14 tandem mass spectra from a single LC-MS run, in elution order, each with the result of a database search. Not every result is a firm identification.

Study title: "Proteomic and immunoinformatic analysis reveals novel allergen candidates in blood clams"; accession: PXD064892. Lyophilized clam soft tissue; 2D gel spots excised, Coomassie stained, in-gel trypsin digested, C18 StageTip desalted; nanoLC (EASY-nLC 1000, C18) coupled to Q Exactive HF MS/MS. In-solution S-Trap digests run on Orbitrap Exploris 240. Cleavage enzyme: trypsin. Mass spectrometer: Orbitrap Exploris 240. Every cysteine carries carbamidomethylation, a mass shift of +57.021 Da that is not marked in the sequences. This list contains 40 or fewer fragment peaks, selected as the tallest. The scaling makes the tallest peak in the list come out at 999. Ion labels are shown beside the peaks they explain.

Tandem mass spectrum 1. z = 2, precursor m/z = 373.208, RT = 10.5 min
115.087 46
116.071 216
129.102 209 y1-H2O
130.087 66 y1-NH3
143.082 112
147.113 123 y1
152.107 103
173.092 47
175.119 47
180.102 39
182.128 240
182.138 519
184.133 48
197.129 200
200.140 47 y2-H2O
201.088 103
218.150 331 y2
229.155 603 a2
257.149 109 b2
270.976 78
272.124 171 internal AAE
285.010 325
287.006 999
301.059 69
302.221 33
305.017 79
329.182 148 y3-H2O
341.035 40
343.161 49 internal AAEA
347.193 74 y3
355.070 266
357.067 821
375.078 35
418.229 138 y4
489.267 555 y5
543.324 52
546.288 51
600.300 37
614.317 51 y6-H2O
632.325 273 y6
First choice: LE[Methyl]AAEAK
Confidence: probable
Molecular formula: C32H56N8O12 | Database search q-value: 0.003 | Precursor neutral mass: 744.401 Da

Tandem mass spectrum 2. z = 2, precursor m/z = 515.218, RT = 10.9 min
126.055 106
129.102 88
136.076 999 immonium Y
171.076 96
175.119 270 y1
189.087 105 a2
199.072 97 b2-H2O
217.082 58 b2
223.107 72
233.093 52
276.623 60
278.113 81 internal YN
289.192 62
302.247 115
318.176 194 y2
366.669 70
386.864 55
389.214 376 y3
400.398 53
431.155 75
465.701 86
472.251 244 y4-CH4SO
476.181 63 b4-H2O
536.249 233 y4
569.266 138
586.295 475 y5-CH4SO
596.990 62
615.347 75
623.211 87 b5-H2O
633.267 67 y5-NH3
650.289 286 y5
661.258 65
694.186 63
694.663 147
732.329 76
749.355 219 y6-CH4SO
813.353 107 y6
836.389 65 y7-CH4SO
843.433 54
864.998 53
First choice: ESYNM[Oxidation]AE[Methyl]R
Confidence: probable
Molecular formula: C41H64N12O17S | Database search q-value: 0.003 | Precursor neutral mass: 1028.421 Da

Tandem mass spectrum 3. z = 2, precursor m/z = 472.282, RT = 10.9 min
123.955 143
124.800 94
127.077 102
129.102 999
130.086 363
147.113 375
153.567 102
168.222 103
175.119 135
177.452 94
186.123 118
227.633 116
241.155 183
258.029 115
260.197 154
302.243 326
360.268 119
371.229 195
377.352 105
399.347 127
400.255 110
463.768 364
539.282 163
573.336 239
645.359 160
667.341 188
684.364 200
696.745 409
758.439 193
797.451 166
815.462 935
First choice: no confident match
Precursor neutral mass: 942.549 Da

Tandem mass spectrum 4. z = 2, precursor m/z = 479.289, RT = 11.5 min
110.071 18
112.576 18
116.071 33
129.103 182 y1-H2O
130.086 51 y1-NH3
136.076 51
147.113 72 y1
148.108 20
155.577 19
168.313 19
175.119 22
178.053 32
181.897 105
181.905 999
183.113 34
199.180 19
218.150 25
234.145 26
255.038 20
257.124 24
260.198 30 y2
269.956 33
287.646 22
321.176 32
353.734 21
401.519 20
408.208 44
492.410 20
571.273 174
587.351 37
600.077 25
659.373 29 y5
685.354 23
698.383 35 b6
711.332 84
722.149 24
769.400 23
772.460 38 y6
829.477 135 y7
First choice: KGLE[Methyl]QQIK
Confidence: uncertain
Precursor neutral mass: 956.563 Da

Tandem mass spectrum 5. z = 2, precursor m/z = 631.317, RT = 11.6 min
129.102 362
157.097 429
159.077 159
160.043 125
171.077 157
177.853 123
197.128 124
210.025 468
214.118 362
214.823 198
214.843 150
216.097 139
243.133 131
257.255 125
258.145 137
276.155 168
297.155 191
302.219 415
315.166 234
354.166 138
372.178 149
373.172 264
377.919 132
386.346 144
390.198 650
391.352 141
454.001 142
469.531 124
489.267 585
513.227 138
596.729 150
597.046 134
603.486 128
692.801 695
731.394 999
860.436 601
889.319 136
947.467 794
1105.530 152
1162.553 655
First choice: unknown
Precursor neutral mass: 1260.619 Da

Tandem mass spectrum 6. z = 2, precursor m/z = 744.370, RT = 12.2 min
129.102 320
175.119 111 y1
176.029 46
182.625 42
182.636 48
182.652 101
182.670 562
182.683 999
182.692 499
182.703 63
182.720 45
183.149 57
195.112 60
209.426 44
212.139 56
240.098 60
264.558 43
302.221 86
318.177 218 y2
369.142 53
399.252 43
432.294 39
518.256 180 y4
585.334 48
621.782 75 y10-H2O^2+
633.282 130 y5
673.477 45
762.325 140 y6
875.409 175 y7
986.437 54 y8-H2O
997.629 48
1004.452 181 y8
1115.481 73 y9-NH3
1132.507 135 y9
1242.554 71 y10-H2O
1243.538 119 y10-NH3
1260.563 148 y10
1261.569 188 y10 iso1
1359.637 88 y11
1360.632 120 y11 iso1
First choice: KVQQELEDAEE[Methyl]R
Confidence: probable
Molecular formula: C61H102N18O25 | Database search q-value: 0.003 | Precursor neutral mass: 1486.725 Da

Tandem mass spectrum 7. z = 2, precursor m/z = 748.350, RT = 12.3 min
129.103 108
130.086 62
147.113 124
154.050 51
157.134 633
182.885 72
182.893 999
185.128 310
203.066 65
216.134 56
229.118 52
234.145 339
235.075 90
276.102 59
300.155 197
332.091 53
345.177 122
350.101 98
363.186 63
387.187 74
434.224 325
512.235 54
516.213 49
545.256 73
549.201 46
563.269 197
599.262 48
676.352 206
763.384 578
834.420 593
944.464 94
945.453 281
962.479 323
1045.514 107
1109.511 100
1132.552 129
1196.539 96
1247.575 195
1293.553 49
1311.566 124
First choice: no peptide assigned
Precursor neutral mass: 1494.685 Da

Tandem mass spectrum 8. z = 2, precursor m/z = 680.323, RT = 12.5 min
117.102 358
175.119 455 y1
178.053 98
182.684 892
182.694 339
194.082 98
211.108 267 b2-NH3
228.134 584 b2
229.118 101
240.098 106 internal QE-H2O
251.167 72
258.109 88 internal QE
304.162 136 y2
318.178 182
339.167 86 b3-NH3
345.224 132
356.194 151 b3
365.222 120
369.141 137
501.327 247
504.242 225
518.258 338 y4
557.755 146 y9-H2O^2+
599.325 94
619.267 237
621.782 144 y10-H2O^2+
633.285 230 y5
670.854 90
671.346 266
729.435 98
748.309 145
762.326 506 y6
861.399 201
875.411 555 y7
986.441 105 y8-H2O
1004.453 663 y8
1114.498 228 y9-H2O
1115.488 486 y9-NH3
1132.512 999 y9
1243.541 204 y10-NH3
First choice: VQQELEDAE[Methyl]ER
Confidence: outside chance
Other contenders: VQQELEDAEE[Methyl]R [outside chance]; VQQELE[Methyl]DAEER [outside chance]; VQQELED[Methyl]AEER [outside chance]
These differ only in where the modification sits.
Precursor neutral mass: 1358.631 Da

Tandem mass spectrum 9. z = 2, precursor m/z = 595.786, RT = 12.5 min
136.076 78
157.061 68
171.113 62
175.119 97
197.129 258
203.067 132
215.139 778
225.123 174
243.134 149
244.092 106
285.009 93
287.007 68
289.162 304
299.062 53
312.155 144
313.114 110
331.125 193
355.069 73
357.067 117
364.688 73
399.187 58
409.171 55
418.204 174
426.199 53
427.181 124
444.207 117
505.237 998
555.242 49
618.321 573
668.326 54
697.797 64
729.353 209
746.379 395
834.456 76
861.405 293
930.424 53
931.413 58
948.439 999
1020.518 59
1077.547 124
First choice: unassigned
Precursor neutral mass: 1189.557 Da

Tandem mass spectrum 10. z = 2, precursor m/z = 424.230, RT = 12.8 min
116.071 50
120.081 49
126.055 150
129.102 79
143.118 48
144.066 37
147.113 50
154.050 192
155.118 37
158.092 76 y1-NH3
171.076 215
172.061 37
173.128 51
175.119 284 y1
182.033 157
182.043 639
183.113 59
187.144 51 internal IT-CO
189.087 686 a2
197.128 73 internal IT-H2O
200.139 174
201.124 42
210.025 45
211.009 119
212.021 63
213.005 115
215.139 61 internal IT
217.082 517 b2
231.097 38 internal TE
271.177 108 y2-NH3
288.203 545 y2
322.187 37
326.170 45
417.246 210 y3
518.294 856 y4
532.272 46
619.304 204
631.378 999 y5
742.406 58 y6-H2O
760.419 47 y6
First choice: SEITELR
Confidence: probable
Molecular formula: C35H62N10O14 | Precursor neutral mass: 846.445 Da

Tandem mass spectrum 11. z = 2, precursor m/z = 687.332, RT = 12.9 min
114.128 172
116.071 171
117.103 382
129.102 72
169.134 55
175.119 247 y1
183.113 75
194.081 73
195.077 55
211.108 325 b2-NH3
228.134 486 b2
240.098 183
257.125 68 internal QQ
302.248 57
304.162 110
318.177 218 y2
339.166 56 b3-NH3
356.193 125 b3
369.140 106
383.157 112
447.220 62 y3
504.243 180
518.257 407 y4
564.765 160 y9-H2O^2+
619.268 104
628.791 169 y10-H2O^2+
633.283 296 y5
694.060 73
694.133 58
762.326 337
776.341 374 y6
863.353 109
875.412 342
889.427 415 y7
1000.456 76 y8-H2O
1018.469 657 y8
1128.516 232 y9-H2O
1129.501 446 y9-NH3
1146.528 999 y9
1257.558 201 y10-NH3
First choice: VQQELE[Methyl]DAEE[Methyl]R
Confidence: uncertain
Other contenders: VQQELE[Methyl]DAE[Methyl]ER [outside chance]; VQQE[Methyl]LEDAEE[Methyl]R [outside chance]; VQQE[Methyl]LEDAE[Methyl]ER [outside chance]
These differ only in where the modification sits.
Precursor neutral mass: 1372.649 Da

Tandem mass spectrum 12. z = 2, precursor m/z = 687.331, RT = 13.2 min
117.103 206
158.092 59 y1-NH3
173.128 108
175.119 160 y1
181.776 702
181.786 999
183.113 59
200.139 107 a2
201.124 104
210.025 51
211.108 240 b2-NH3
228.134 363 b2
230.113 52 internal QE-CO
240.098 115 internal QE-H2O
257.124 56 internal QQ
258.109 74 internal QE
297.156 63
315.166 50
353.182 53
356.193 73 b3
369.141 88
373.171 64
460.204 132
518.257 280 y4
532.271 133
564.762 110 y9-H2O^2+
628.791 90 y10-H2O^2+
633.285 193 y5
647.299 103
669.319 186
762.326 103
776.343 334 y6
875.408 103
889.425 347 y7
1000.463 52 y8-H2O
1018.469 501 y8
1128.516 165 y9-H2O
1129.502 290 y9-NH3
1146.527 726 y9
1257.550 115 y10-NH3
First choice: VQQELE[Methyl]DAE[Methyl]ER
Confidence: outside chance
Other contenders: VQQELE[Methyl]DAEE[Methyl]R [outside chance]; VQQELEDAE[Methyl]E[Methyl]R [outside chance]; VQQELED[Methyl]AE[Methyl]ER [outside chance]
These differ only in where the modification sits.
Precursor neutral mass: 1372.647 Da

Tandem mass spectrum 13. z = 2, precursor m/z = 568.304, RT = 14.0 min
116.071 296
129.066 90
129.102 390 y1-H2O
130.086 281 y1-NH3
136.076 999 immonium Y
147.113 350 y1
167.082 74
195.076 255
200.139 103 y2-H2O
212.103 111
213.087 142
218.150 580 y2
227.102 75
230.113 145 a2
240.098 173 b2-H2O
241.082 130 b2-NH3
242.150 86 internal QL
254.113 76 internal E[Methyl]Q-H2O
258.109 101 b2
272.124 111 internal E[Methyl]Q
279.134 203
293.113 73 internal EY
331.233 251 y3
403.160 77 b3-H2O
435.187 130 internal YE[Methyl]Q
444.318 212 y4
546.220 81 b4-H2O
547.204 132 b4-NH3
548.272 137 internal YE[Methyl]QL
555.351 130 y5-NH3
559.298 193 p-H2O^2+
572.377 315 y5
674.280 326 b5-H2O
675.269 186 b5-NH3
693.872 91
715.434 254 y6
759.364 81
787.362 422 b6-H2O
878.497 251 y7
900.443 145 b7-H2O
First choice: QEYE[Methyl]QLIAK
Confidence: probable
Molecular formula: C51H82N12O17 | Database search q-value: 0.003 | Precursor neutral mass: 1134.593 Da

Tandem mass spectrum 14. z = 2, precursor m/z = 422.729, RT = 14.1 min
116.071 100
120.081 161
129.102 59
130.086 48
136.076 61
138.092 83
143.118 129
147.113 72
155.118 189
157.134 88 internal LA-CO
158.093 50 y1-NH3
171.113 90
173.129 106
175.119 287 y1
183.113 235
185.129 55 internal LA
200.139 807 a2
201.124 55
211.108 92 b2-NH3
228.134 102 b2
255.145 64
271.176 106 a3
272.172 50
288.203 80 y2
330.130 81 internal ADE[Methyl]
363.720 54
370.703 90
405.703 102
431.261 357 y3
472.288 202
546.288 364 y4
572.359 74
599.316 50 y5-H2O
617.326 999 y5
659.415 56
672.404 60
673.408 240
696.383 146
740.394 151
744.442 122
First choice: NLADE[Methyl]IR
Confidence: probable
Molecular formula: C35H61N11O13 | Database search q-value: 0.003 | Precursor neutral mass: 843.443 Da